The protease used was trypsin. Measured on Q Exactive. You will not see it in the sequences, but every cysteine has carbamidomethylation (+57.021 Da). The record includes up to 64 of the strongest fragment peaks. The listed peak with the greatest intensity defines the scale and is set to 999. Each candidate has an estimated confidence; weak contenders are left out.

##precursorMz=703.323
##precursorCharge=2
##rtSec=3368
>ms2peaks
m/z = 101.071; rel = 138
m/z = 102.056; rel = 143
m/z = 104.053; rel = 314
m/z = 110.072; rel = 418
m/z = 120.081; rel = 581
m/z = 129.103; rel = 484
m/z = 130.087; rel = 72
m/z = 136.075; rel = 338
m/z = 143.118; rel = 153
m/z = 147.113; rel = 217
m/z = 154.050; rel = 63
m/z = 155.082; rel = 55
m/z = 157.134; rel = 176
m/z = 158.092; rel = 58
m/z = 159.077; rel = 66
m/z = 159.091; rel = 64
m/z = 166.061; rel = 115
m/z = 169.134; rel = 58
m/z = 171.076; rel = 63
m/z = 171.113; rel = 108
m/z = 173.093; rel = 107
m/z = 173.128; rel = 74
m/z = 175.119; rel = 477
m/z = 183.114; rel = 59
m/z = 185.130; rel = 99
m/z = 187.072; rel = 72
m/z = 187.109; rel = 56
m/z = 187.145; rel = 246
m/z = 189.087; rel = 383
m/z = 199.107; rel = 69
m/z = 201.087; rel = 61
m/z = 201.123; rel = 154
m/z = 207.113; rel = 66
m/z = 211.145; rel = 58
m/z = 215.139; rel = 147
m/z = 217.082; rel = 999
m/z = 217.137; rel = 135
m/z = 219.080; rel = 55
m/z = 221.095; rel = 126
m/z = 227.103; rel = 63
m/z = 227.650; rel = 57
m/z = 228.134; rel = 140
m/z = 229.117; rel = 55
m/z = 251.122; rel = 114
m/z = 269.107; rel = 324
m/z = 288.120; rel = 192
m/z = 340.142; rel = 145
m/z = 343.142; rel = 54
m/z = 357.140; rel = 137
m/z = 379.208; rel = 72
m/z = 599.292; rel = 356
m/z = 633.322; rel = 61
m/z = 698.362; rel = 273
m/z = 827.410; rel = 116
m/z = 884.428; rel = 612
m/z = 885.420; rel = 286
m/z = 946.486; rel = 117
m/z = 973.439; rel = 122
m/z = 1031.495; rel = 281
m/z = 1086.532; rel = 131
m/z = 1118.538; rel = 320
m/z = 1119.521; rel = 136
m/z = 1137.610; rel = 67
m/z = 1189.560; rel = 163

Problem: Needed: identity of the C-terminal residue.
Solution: R, that is, arginine.

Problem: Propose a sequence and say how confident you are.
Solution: SEASFGEVGYGFR - 0.99

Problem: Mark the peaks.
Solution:
ion	m/z
imm E	102.056
imm F	120.081
imm Y	136.075
y(1)-NH3	158.092
internal AS	159.077
internal EA-CO	173.093
y(1)	175.119
internal GE	187.072
a(2)	189.087
internal EA	201.087
internal EV-CO	201.123
b(2)	217.082
internal EV	229.117
b(3)	288.120
b(4)-H2O	357.140
y(3)	379.208
y(5)	599.292
y(6)	698.362
y(7)	827.410
y(8)	884.428
y(9)	1031.495
y(10)	1118.538
y(11)	1189.560